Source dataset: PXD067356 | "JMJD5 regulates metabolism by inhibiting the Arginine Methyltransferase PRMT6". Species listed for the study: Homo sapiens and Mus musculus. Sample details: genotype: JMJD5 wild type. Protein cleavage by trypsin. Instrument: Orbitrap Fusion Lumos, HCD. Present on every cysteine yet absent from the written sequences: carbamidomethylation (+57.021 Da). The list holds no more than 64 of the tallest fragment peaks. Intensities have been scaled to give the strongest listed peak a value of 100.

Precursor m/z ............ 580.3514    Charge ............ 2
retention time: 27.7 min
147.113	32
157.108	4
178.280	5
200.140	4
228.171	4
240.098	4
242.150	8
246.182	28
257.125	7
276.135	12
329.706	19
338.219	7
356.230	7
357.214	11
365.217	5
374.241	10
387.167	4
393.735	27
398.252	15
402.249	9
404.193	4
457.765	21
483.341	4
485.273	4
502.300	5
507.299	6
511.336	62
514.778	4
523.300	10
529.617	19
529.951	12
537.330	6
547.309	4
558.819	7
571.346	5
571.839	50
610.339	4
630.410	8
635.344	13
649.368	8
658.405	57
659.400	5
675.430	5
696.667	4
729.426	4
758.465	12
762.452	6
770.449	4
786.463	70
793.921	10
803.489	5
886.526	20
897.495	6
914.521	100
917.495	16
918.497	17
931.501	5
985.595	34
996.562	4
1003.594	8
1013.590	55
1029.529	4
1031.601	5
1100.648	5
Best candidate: RAAVLFQQVK
Certainty: 0.99
Alternative assignments: none in contention
Formula: C53H90N16O13 | Calculated mass: 1158.6873 Da | Share of listed intensity explained: 78% | Backbone bonds with an ion: 7 of 9 | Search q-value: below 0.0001 | Residues whose order the peaks leave open: A2-V4
Marked peaks: 147.113 y1, 228.171 y2-H2O, 242.150 internal AAV, 246.182 y2, 257.125 internal QQ, 276.135 internal FQ, 329.706 b6(2+), 356.230 y3-H2O, 357.214 y3-NH3, 374.241 y3, 393.735 b7(2+), 398.252 b4, 404.193 internal FQQ, 457.765 b8(2+), 483.341 a5, 485.273 y4-NH3, 502.300 y4, 507.299 b9(2+), 511.336 b5, 571.346 precursor-H2O(2+), 571.839 precursor-NH3(2+), 630.410 a6, 649.368 y5, 658.405 b6, 758.465 a7, 762.452 y6, 786.463 b7, 886.526 a8, 897.495 b8-NH3, 914.521 b8, 985.595 a9, 996.562 b9-NH3, 1003.594 y9, 1013.590 b9